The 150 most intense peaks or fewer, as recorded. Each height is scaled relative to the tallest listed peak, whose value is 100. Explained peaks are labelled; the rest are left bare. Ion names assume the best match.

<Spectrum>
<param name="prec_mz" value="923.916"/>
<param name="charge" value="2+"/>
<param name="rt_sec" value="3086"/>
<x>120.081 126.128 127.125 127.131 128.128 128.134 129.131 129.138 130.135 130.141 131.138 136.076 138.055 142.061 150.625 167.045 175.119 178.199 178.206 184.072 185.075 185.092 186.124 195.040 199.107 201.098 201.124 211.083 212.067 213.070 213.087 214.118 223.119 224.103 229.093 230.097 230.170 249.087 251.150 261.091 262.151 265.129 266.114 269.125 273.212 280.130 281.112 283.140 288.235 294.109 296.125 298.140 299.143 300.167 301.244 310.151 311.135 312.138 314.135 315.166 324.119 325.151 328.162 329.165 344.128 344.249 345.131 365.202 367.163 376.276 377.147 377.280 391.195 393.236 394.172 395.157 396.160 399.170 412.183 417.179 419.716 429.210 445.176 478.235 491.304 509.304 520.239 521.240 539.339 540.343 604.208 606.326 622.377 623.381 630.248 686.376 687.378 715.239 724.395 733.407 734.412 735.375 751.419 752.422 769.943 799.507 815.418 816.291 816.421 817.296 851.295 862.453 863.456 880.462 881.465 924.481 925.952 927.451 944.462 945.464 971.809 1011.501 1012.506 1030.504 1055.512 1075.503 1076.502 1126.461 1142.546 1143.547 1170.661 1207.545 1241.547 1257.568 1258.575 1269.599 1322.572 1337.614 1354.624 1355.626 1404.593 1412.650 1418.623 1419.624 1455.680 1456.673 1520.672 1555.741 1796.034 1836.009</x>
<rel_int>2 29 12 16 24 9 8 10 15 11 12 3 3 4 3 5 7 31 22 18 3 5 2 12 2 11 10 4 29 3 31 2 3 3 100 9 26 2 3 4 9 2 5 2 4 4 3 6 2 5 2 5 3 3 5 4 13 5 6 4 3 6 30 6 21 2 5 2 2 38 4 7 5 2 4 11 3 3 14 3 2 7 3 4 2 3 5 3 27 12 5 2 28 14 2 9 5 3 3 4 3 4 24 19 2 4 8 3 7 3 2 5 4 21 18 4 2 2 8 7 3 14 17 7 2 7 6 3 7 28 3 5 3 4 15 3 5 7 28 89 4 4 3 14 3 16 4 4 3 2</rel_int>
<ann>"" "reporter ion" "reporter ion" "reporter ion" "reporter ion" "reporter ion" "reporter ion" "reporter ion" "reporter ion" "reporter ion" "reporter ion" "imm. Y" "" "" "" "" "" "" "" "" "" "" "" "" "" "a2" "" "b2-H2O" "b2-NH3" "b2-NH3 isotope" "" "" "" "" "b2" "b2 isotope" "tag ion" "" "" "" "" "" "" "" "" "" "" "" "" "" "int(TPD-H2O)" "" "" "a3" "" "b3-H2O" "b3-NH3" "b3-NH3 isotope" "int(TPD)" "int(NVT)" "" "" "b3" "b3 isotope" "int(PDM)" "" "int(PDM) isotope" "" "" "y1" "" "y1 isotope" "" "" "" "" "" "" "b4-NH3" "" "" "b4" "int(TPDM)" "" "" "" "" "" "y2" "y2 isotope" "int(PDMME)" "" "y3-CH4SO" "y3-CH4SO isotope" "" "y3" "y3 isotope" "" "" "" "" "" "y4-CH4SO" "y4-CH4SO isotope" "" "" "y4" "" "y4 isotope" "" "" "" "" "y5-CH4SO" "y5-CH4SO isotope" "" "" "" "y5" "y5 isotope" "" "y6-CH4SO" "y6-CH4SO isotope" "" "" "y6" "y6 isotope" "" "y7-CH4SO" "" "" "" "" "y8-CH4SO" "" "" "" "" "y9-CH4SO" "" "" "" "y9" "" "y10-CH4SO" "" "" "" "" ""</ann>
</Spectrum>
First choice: NNVTPDMMEEM(ox)YK(tmt) [near certain]
Modified residues: oxidation on M11 and a TMT 6/10/11-plex tag on K13
Monoisotopic mass: 1845.8150 Da
Intensity explained: 58%
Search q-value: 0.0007
From protein: Large ribosomal subunit protein uL18 (Rpl5, P47962)
Measured neutral mass: 1845.817 Da
Residues whose order the peaks leave open: P5-M7

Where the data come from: The sample originates from Mus musculus. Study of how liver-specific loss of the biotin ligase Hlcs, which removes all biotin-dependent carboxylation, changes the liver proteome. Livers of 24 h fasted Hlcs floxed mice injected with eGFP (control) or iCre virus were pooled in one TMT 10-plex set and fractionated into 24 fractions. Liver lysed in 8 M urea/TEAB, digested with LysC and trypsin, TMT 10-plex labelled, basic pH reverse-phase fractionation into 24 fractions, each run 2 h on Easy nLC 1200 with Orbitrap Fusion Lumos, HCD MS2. Experimental condition: run type: fraction series; material: liver; genotype: Hlcs floxed; time: 24 h fasted; tmt mix: eGFP-injected control and iCre-injected Hlcs liver knockout; fraction: 10. Proteolysis was carried out with trypsin. How were the spectra acquired? On Orbitrap Fusion Lumos, using HCD.